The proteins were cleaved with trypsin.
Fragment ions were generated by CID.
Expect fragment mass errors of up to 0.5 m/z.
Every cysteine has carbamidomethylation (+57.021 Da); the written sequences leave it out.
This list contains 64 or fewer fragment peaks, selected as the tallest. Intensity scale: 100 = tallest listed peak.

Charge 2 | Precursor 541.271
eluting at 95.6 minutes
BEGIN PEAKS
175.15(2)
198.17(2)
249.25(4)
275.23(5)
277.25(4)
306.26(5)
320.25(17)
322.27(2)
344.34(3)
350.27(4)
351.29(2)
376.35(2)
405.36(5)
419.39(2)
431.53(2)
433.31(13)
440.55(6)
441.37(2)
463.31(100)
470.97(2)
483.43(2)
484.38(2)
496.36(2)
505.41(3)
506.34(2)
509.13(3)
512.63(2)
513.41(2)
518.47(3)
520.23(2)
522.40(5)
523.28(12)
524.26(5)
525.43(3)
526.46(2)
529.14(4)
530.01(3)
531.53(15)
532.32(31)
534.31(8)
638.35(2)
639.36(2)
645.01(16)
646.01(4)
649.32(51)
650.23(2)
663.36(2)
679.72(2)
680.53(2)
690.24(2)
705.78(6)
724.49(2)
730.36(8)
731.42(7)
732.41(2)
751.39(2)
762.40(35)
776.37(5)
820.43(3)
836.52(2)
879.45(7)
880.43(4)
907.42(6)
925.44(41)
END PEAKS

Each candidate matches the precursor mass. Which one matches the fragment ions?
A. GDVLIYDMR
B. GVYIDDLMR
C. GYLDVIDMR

B (GVYIDDLMR). b and y ions matched: 6 for A, 14 for B and 7 for C.

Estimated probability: 99%
Assigned peaks:
m/z 175.15: y1+
m/z 306.26: y2+
m/z 419.39: y3+
m/z 534.31: y4+
m/z 649.32: y5+
m/z 762.40: y6+
m/z 925.44: y7+
m/z 463.31: y7++
m/z 320.25: b3+
m/z 433.31: b4+
m/z 663.36: b6+
m/z 776.37: b7+
m/z 879.45: a8+
m/z 532.32: prec-H2O++
m/z 650.23: y5+ M+1